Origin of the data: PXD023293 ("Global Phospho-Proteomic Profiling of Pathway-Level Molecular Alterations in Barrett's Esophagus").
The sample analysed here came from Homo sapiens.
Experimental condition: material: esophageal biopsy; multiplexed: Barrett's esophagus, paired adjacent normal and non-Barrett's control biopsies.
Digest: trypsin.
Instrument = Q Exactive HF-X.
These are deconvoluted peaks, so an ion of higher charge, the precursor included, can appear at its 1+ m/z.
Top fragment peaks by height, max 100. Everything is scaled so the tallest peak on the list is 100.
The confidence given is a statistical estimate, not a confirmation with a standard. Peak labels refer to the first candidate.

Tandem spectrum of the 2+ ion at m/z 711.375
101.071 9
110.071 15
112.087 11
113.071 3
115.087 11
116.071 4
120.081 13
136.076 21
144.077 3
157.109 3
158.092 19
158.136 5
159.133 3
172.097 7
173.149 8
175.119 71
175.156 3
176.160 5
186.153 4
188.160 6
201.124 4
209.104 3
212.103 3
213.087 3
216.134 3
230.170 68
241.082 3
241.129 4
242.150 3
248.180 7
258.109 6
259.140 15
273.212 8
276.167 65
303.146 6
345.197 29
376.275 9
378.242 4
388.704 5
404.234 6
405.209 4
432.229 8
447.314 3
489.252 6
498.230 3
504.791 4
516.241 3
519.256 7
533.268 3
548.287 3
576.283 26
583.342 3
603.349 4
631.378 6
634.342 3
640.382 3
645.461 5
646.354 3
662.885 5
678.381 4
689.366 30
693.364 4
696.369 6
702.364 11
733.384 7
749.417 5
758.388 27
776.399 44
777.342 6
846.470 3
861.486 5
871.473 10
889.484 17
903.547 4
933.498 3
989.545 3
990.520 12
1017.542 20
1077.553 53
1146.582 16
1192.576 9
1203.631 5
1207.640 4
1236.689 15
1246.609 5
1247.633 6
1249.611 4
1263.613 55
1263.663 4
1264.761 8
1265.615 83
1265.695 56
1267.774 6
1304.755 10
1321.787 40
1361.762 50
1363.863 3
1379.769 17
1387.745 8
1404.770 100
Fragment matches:
101.071 → imm. Q
112.087 → imm. R-17
157.109 → y1-18
158.092 → y1-17
175.119 → y1
230.170 → cleaved tag
259.140 → y2-17
276.167 → y2
345.197 → b1
404.234 → a2
405.209 → y3
432.229 → b2
489.252 → b3
516.241 → y4-17
533.268 → y4
548.287 → a4
576.283 → b4
646.354 → y5
689.366 → b5
702.364 → parent-18^2+
733.384 → y6
758.388 → b6-18
776.399 → b6
846.470 → y7
861.486 → a7
871.473 → b7-18
889.484 → b7
933.498 → y8
989.545 → a8
990.520 → y9
1017.542 → b8
1077.553 → y10
1146.582 → b9
1247.633 → b10
Assignment: (+229.16)-DSGSISLQETR - 0.99
Elemental formula: C55[13C]4H101N16[15N]O23 | Calculated monoisotopic mass: 1420.7361 Da | Intensity explained: 46% | Cleavages seen: 10 of 10 | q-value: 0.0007 | Protein match: STE20-like serine/threonine-protein kinase (SLK, Q9H2G2) | Position in protein: 776-786 | Organism: Homo sapiens